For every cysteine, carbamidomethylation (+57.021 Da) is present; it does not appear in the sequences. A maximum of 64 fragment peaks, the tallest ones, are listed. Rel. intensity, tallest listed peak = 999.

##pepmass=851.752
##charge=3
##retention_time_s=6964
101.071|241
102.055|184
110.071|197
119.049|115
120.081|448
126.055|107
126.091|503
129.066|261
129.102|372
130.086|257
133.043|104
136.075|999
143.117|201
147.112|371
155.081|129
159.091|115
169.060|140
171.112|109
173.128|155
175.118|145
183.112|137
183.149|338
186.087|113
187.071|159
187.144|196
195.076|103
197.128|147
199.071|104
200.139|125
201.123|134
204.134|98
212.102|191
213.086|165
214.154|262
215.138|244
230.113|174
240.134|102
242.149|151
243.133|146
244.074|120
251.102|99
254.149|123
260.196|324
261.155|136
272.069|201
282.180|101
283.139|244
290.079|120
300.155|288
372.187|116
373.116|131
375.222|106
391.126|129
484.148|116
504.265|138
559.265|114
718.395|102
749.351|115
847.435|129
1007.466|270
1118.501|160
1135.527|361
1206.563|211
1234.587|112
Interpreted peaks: 101.071: immonium Q; 102.055: a1; 129.102: y1-H2O; 130.086: y1-NH3; 133.043: immonium C(cam); 136.075: immonium Y; 147.112: y1; 169.060: b2-H2O; 187.071: b2; 260.196: y2; 300.155: b3; 373.116: internal-CET-H2O; 375.222: y3; 391.126: internal-CET; 504.265: y4; 559.265: y9-H2O++; 718.395: y6; 847.435: y7; 1007.466: y8; 1118.501: y9-NH3; 1135.527: y9; 1206.563: b11; 1234.587: y10
Call: EGILTQTDYANLVQCETLEDLK
Assignment confidence: firm
Molecular formula: C109H177N27O41S
Matched intensity: 44%
Source protein: V-type proton ATPase subunit (Bma-vha-16, A0A1I9G668)
Residues: 51-72
Species: Brugia malayi
Precursor neutral mass: 2552.234 Da
Stretches of unproven order: E1-G2, L4-N11, T17-L18

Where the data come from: Source organism: Brugia malayi. The study maps N-linked glycosylation sites across the proteome of the filarial parasite Brugia malayi at three host stages: adult female worms, adult male worms and microfilariae. Tryptic peptides were deglycosylated with PNGase F in 18O water, either without enrichment (total) or after Fbs1-GYR enrichment of N-glycopeptides. Each stage sample was a pooled lysate analysed in technical triplicate. Sample conditions: material: microfilariae; time: microfilariae; treatment: PNGase F deglycosylation in 18O water; extract: total tryptic peptides (no enrichment). Digestion: trypsin. These are HCD spectra acquired on Q Exactive.